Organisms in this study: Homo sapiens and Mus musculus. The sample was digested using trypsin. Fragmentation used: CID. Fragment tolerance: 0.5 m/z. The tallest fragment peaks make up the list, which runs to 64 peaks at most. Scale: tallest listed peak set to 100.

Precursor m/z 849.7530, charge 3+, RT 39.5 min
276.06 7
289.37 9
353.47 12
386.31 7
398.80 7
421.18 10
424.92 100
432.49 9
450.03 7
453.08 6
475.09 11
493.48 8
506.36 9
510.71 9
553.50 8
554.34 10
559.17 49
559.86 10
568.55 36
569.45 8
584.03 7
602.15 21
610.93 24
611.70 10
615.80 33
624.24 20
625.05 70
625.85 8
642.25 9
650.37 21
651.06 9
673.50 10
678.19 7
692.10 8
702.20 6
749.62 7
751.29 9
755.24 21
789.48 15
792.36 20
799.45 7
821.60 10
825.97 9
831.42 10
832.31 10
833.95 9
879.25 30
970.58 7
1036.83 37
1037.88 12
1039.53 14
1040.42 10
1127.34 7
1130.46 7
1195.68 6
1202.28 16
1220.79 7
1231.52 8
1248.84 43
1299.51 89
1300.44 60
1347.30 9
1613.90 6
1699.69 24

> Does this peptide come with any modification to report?
Yes. Modification entry: a TMT 6/10/11-plex tag on the N-terminus and carbamidomethylation on C12.

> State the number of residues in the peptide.
Number of residues: 20.

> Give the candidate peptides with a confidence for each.
[TMT6plex]-RHPLDSISLPYC[Carbamidomethyl]STSEGENR, probability 99%

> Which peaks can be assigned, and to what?
y2+ (289.37), y4+ (475.09), y7+ (792.36), y8+ (879.25), y9+ (1039.53), y10+ (1202.28), y11+ (1299.51), y11++ (650.37), y15+ (1699.69), b1+ (386.31), b5++ (424.92), b8++ (568.55), b9+ (1248.84), b9++ (625.05), b10++ (673.50), b11++ (755.24), b16++ (1036.83), b18++ (1130.46), b2-NH3+ (506.36), b5-NH3+ (831.42), b9-NH3+ (1231.52), b12-H2O++ (825.97), a9+ (1220.79), y10++ or b3-H2O+ (602.15), y9+ isotope (1040.42), y11+ isotope (1300.44)

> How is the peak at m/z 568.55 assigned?
m/z 568.55 is b8++: the first 8 residues (RHPLDSIS), charge 2+.

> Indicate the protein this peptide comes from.
Kinetochore-associated protein 1 (Kntc1, Q8C3Y4, Mus musculus), residues 1228 to 1247.

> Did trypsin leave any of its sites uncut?
1 altogether: after R1.

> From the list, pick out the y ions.
y2, y4, y7, y8, y9, y10, y11 and y15.